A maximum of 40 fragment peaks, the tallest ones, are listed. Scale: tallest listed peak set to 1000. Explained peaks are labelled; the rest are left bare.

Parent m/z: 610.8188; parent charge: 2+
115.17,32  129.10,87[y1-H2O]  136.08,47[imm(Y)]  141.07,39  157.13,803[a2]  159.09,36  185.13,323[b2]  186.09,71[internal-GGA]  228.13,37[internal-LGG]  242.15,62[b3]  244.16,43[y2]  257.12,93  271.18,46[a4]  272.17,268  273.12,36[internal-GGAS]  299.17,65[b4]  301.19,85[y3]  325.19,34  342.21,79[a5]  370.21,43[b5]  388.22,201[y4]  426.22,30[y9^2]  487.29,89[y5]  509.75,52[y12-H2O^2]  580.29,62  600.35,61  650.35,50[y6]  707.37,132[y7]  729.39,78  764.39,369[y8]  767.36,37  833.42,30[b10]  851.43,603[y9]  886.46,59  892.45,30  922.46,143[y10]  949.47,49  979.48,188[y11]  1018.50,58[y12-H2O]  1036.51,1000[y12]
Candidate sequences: {"ALGGASGGYVSGPK": 0.99}
Chemical formula: C53H85N15O18
Precursor error: +2.7 ppm
Bonds covered: 11 of 13
Order not fixed by the main ion series: A1-L2, P13-K14

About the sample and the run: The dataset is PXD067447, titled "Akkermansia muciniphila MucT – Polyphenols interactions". Species of origin: Akkermansia muciniphila ATCC BAA-835. Conditions of this sample: strain: MucT (ATCC BAA-835); material: cells; medium: basal medium; treatment: vehicle control; time: 21 h. Cleaved with trypsin. Fragmentation was carried out by HCD, with Orbitrap Exploris 480 as the instrument.